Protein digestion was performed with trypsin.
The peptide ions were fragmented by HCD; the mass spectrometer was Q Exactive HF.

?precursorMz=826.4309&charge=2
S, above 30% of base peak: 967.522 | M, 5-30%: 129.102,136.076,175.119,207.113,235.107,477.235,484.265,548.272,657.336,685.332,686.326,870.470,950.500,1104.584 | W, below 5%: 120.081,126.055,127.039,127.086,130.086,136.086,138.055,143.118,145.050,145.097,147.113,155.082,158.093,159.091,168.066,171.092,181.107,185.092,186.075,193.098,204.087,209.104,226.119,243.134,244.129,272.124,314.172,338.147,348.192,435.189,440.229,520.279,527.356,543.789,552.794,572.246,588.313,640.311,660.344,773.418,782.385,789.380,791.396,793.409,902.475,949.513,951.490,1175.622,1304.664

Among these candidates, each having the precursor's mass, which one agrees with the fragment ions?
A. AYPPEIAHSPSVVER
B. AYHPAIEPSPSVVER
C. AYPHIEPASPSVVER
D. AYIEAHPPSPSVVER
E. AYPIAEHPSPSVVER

Which one? D, AYIEAHPPSPSVVER. Match counts for b and y ions: 4 for A, 6 for B, 4 for C, 16 for D and 6 for E.

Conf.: 99%
Ions assigned:
175.119  y1
773.418  y7
870.470  y8
967.522  y9
484.265  y9²⁺
1104.584  y10
552.794  y10²⁺
1175.622  y11
588.313  y11²⁺
1304.664  y12
235.107  b2
348.192  b3
477.235  b4
548.272  b5
685.332  b6
782.385  b7
158.093  y1-NH3
949.513  y9-H2O
950.500  y9-NH3
543.789  y10-H2O²⁺
207.113  a2
520.279  a5
657.336  a6
181.107  AH-CO internal
185.092  PS internal
209.104  AH internal
243.134  IE internal
272.124  SPS internal
314.172  IEA internal
338.147  EAH internal
136.076  imm Y